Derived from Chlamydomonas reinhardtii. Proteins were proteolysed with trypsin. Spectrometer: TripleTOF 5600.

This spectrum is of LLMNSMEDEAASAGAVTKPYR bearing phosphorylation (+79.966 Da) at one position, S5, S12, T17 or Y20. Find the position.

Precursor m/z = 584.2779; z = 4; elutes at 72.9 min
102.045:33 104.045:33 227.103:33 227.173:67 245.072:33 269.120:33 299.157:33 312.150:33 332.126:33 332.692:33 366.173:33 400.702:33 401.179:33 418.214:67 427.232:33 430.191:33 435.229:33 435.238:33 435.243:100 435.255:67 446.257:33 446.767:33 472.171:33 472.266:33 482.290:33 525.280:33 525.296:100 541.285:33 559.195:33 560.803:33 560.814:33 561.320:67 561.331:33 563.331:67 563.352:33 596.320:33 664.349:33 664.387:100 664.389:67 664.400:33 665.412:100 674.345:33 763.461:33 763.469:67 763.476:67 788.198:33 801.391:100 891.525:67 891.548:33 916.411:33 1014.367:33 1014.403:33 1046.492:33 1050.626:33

S5 is the modified position, so the peptide reads LLMNS(ph)MEDEAASAGAVTKPYR. For y(10)++ at 525.296, y(11)++ at 560.814 and y(12)++ at 596.320, S5 gives a match and placement on S12 gives none. There is a fit between y(5)++ at 332.692, y(10)++ at 525.296 and y(5) at 664.387 and S5, and none between y(5)++ at 332.692, y(10)++ at 525.296 and y(5) at 664.387 and T17. y(10)++ at 525.296, y(4) at 563.331 and y(5) at 664.387 can be matched with the modification on S5, but not with it on Y20.

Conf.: very high, 98%
Matched peaks: 435.24 (y(3)); 563.33 (y(4)); 664.39 (y(5)); 332.69 (y(5)++); 763.46 (y(6)); 446.26 (y(8)++); 525.30 (y(10)++); 560.81 (y(11)++); 596.32 (y(12)++); 227.17 (b(2)); 472.27 (b(4)); 1014.37 (b(8)); 418.21 (y(3)-NH3); 541.29 (b(5)-H3PO4)